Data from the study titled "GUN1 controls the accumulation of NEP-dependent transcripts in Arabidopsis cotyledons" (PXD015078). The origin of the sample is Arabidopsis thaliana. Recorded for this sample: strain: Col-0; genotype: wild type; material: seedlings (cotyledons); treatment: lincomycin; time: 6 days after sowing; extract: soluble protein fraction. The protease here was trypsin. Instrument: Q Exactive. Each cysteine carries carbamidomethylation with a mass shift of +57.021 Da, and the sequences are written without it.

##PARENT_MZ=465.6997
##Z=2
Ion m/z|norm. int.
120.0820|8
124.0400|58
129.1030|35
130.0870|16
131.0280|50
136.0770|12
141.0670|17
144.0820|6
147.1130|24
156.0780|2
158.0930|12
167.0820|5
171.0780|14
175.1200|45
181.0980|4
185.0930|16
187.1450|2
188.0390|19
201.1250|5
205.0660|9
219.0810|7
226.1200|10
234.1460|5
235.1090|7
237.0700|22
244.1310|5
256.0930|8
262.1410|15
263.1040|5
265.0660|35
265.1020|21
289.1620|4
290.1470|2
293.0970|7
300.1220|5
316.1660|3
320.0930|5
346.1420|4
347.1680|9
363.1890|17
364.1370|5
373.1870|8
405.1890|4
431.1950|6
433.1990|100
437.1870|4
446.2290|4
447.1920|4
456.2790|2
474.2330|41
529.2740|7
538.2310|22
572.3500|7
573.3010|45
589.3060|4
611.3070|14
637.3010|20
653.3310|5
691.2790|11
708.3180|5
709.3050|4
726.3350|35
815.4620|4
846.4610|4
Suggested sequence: GM(+15.99)DFTTDK (99%)
Modified residues: oxidation on M2
Molecular formula: C38H59N9O16S
Theoretical neutral mass: 929.3800 Da
Precursor mass error: +5.2 ppm
Cleavages seen: 6 of 7
Order not fixed by the main ion series: F4-T5
Interpreted peaks: F immonium 120.0820, y1-H2O 129.1030, y1-NH3 130.0870, b2-CH4SO 141.0670, y1 147.1130, b2 205.0660, y2-H2O 244.1310, b3-CH4SO 256.0930, y2 262.1410, b3 320.0930, y3 363.1890, y7-CH4SO++ 405.1890, y7++ 437.1870, y4-H2O 446.2290, y5 611.3070, y6-H2O 708.3180, y6-NH3 709.3050, y6 726.3350